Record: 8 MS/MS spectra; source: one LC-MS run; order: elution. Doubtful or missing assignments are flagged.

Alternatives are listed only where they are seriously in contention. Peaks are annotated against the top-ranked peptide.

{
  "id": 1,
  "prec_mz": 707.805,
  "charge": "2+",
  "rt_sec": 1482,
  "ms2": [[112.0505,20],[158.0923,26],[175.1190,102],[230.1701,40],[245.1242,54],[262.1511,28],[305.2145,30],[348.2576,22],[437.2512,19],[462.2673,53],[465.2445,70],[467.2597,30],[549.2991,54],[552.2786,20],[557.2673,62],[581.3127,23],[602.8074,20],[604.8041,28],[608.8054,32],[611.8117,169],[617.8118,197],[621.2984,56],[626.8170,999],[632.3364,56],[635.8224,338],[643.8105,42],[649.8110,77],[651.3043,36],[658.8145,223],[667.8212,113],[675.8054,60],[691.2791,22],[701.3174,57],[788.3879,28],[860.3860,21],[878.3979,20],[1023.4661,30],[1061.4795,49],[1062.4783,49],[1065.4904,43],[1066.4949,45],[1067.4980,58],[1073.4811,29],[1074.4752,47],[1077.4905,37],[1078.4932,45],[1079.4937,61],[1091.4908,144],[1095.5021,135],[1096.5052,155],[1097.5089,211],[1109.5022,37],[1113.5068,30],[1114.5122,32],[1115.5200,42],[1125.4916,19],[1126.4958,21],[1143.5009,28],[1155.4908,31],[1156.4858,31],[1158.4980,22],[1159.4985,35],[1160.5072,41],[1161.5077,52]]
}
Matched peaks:
175.1190 → y1
262.1511 → y2
462.2673 → y4
549.2991 → y5
465.2445 → b1
552.2786 → b2
158.0923 → y1-NH3
245.1242 → y2-NH3
632.3364 → y6-CH4SO
621.2984 → b3-H3PO4
437.2512 → a1
691.2791 → a3
658.8145 → precursor-H3PO4++
675.8054 → precursor-CH4SO++
305.2145 → intact tag
Possible sequences: {"[+304.2071]-C[+57.0215]SS[+79.9663]M[+15.9949]SSLSR": "95%"}

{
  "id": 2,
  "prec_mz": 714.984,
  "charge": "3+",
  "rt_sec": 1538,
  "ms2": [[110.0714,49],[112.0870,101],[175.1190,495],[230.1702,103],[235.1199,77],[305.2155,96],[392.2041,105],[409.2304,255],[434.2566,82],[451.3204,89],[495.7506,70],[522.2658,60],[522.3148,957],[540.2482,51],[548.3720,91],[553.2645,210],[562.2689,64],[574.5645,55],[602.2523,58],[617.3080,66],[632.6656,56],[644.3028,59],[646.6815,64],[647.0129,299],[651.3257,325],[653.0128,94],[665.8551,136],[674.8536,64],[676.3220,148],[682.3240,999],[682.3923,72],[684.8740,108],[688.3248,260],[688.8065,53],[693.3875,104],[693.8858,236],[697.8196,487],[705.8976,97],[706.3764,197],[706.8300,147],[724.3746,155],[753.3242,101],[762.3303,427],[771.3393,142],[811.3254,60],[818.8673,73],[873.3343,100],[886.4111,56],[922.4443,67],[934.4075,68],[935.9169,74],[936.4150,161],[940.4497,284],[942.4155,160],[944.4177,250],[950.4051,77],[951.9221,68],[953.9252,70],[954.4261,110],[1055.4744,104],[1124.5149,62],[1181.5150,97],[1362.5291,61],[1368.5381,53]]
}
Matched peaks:
175.1190 → y1
409.2304 → y3
522.3148 → y4
724.3746 → y6
940.4497 → y8
1055.4744 → y9
651.3257 → b4
602.2523 → b9++
811.3254 → b13++
392.2041 → y3-NH3
922.4443 → y8-H2O
1181.5150 → y11-H3PO4
697.8196 → y13-H3PO4++
495.7506 → b8-H3PO4++
553.2645 → b9-H3PO4++
762.3303 → b13-H3PO4++
818.8673 → b14-H3PO4++
682.3240 → precursor-H3PO4+++
235.1199 → int(PH)
110.0714 → immonium H
112.0870 → immonium R-NH3
305.2155 → intact tag
Possible sequences: {"[+304.2071]-GSSDGRGS[+79.9663]DSESDLPHR": "80%", "[+304.2071]-GS[+79.9663]SDGRGSDSESDLPHR": "10%", "[+304.2071]-GSS[+79.9663]DGRGSDSESDLPHR": "10%"}
The fragments leave the site open.

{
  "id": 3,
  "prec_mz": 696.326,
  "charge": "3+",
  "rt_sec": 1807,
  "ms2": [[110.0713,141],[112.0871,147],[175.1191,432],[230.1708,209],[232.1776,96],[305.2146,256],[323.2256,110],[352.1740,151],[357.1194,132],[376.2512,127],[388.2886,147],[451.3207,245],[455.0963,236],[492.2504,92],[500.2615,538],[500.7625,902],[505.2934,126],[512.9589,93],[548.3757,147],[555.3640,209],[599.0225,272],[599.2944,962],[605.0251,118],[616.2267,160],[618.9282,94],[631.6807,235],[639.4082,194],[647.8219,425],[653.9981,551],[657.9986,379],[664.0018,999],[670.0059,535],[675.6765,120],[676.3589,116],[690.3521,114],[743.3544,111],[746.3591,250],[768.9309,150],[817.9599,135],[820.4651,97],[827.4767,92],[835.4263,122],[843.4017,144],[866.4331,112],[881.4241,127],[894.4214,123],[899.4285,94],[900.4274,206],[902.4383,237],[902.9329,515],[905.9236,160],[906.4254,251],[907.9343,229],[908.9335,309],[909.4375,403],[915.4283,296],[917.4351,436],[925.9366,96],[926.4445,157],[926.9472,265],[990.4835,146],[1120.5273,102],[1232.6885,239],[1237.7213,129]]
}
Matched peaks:
175.1191 → y1
746.3591 → y7
500.2615 → y9++
376.2512 → b1
505.2934 → b2
676.3589 → b4
990.4835 → b8-H3PO4
907.9343 → b16-H3PO4++
112.0871 → immonium R-NH3
305.2146 → intact tag
Possible sequences: {"[+304.2071]-AENGTGSS[+79.9663]PRGPGC[+57.0215]SLR": "70%", "[+304.2071]-AENGT[+79.9663]GSSPRGPGC[+57.0215]SLR": "15%", "[+304.2071]-AENGTGS[+79.9663]SPRGPGC[+57.0215]SLR": "5%"}
The fragments leave the site open.

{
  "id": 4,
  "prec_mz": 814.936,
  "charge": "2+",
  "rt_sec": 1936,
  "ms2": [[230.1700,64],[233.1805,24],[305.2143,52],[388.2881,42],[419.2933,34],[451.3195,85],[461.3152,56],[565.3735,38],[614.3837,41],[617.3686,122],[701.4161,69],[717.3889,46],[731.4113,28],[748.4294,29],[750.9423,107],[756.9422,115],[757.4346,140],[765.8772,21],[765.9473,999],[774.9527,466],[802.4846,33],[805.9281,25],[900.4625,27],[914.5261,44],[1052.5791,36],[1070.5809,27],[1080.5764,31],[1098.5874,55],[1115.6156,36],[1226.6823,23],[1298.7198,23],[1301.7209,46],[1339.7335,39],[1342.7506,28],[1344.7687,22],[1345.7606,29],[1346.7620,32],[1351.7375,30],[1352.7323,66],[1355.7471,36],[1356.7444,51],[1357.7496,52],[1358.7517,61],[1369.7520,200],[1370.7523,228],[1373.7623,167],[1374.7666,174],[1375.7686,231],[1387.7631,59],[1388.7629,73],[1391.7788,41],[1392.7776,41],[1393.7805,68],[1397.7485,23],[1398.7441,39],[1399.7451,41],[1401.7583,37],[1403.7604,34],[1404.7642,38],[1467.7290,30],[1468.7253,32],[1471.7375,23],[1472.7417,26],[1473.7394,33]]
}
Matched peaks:
451.3195 → y1
614.3837 → y2
701.4161 → y3
914.5261 → y5
461.3152 → b1
1070.5809 → y7-H3PO4
617.3686 → b3-H3PO4
731.4113 → b4-H3PO4
1080.5764 → b7-H3PO4
765.9473 → precursor-H3PO4++
805.9281 → precursor-H2O++
305.2143 → intact tag
Possible sequences: {"[+304.2071]-RSS[+79.9663]NVSYK[+304.2071]": "70%", "[+304.2071]-RS[+79.9663]SNVSYK[+304.2071]": "25%"}
The fragments leave the site open.

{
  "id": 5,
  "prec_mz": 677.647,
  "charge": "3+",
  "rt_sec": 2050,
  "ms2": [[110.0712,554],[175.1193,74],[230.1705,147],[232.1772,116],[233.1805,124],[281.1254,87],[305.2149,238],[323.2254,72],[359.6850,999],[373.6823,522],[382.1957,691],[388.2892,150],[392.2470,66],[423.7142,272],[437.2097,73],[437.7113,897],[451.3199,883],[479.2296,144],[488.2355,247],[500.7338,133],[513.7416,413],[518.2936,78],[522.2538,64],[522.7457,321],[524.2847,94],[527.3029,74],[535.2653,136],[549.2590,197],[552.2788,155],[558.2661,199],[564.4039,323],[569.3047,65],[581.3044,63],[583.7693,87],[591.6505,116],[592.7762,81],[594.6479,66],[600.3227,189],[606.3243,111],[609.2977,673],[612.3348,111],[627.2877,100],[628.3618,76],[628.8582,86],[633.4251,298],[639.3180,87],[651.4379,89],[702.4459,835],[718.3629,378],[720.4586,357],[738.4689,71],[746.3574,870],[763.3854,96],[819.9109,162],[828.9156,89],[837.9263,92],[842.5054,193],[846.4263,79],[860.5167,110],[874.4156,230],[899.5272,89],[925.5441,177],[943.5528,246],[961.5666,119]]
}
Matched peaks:
451.3199 → y1
564.4039 → y2
392.2470 → b1
552.2788 → b2
609.2977 → b3
746.3574 → b4
373.6823 → b4++
874.4156 → b5
437.7113 → b5++
633.4251 → y3-H3PO4
720.4586 → y4-H3PO4
479.2296 → b6-H3PO4++
522.7457 → b7-H3PO4++
558.2661 → b8-H3PO4++
524.2847 → a2
581.3044 → a3
718.3629 → a4
846.4263 → a5
110.0712 → immonium H
305.2149 → intact tag
Possible sequences: {"[+304.2071]-SC[+57.0215]GHQT[+79.9663]SASS[+79.9663]LK[+304.2071]": "30%", "[+304.2071]-SC[+57.0215]GHQTS[+79.9663]ASS[+79.9663]LK[+304.2071]": "25%", "[+304.2071]-SC[+57.0215]GHQT[+79.9663]SAS[+79.9663]SLK[+304.2071]": "25%", "[+304.2071]-SC[+57.0215]GHQTS[+79.9663]AS[+79.9663]SLK[+304.2071]": "20%"}
The fragments leave the site open.

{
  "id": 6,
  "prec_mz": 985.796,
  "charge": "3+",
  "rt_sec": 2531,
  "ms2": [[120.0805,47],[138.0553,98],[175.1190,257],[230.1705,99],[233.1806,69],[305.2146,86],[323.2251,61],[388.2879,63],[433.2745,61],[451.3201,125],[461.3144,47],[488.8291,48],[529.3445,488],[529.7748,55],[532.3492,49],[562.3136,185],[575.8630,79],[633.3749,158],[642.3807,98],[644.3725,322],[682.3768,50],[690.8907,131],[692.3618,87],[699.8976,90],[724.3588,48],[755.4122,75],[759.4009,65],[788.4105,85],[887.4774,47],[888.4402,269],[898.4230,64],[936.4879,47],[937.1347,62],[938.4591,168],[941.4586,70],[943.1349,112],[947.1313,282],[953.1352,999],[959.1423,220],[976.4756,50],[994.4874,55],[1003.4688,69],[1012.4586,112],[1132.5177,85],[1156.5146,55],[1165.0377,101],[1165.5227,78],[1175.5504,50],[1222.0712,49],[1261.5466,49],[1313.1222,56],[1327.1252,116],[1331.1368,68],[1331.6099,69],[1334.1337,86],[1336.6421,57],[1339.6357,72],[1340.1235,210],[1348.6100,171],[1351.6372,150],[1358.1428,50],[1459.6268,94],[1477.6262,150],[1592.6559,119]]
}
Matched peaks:
175.1190 → y1
529.3445 → y4
644.3725 → y5
759.4009 → y6
888.4402 → y7
1003.4688 → y8
1132.5177 → y9
1261.5466 → y10
1477.6262 → y12
1592.6559 → y13
461.3144 → b1
1156.5146 → b14++
1459.6268 → y12-H2O
488.8291 → b3-H3PO4++
532.3492 → b4-H3PO4++
575.8630 → b5-H3PO4++
633.3749 → b6-H3PO4++
690.8907 → b7-H3PO4++
755.4122 → b8-H3PO4++
1165.0377 → b15-H3PO4++
953.1352 → precursor-H3PO4+++
305.2146 → intact tag
Possible sequences: {"[+304.2071]-RK[+304.2071]T[+79.9663]SSDDESEEDEDDLLQR": "80%", "[+304.2071]-RK[+304.2071]TS[+79.9663]SDDESEEDEDDLLQR": "15%"}
The fragments leave the site open.

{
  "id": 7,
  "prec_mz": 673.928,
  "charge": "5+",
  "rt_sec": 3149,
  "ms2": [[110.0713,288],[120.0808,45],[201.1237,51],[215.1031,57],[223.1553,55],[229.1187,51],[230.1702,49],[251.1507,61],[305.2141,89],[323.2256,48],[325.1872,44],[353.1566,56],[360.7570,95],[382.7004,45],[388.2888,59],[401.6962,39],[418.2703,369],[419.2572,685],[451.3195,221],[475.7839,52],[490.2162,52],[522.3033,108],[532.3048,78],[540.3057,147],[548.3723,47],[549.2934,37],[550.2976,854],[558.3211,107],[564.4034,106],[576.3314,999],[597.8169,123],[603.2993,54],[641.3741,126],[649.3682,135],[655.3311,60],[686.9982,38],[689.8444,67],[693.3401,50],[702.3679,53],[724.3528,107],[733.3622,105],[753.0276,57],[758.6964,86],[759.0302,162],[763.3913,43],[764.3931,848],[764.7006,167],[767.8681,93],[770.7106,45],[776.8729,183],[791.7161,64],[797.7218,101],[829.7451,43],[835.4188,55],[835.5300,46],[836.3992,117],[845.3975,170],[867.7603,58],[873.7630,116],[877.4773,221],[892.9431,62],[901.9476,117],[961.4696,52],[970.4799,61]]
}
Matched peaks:
451.3195 → y1
564.4034 → y2
360.7570 → y3++
835.5300 → y4
418.2703 → y4++
475.7839 → y5++
540.3057 → y6++
597.8169 → y7++
655.3311 → y8++
419.2572 → b1
550.2976 → b2
649.3682 → b3
764.3931 → b4
877.4773 → b5
689.8444 → y9-H3PO4++
733.3622 → y10-H3PO4++
776.8729 → y11-H3PO4++
845.3975 → y12-H3PO4++
901.9476 → y13-H3PO4++
970.4799 → y14-H3PO4++
522.3033 → a2
201.1237 → int(DL-CO)
215.1031 → int(VD)
223.1553 → int(HL-CO)
229.1187 → int(DL)
251.1507 → int(HL)
353.1566 → int(NTH)
490.2162 → int(NTHH)
110.0713 → immonium H
305.2141 → intact tag
Possible sequences: {"[+304.2071]-NMVDLVNTHHLHSSS[+79.9663]DDEDDRLK[+304.2071]": "70%", "[+304.2071]-NMVDLVNTHHLHSS[+79.9663]SDDEDDRLK[+304.2071]": "25%", "[+304.2071]-NMVDLVNTHHLHS[+79.9663]SSDDEDDRLK[+304.2071]": "5%"}
The fragments leave the site open.

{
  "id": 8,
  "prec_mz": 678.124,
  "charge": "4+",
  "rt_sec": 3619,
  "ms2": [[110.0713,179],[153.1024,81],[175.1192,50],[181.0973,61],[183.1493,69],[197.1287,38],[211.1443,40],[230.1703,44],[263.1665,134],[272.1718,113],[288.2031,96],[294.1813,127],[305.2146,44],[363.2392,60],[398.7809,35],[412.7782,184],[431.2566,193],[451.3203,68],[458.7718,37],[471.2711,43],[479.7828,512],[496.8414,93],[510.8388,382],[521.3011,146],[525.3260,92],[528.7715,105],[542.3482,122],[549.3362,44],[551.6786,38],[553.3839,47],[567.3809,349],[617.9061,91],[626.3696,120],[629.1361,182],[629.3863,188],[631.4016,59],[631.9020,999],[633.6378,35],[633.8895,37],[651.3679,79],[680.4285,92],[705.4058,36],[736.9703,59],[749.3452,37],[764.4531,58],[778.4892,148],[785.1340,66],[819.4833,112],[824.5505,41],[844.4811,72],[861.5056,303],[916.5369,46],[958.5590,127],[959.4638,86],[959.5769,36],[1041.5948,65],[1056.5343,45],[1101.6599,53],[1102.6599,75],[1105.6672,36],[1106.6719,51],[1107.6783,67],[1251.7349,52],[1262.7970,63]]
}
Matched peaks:
175.1192 → y1
272.1718 → y2
525.3260 → y4
263.1665 → y4++
749.3452 → y6
1056.5343 → y9
528.7715 → y9++
824.5505 → b2
412.7782 → b2++
510.8388 → b4++
567.3809 → b5++
1262.7970 → b6
631.9020 → b6++
680.4285 → b7++
736.9703 → b8++
651.3679 → y6-H3PO4
764.4531 → y7-H3PO4
861.5056 → y8-H3PO4
431.2566 → y8-H3PO4++
958.5590 → y9-H3PO4
479.7828 → y9-H3PO4++
778.4892 → b9-H3PO4++
183.1493 → int(PL-CO)
197.1287 → int(PV)
211.1443 → int(PL)
305.2146 → intact tag
Possible sequences: {"[+304.2071]-SK[+304.2071]PVLEPLT[+79.9663]PPLGS[+79.9663]PRPR": "99%"}

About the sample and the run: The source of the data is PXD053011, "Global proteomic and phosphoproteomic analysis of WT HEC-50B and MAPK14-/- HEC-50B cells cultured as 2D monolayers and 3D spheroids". The analysed material came from Homo sapiens. Conditions of this sample: strain: HEC-50B; material: cells; time: 12 days culture; extract: phosphopeptides (Fe-NTA enrichment); mixed conditions: wild type and MAPK14 knockout, 2D monolayer and 3D spheroid; fraction: 1. Digestion was done with trypsin. Fragmentation was carried out by HCD, with Orbitrap Exploris 480 as the instrument.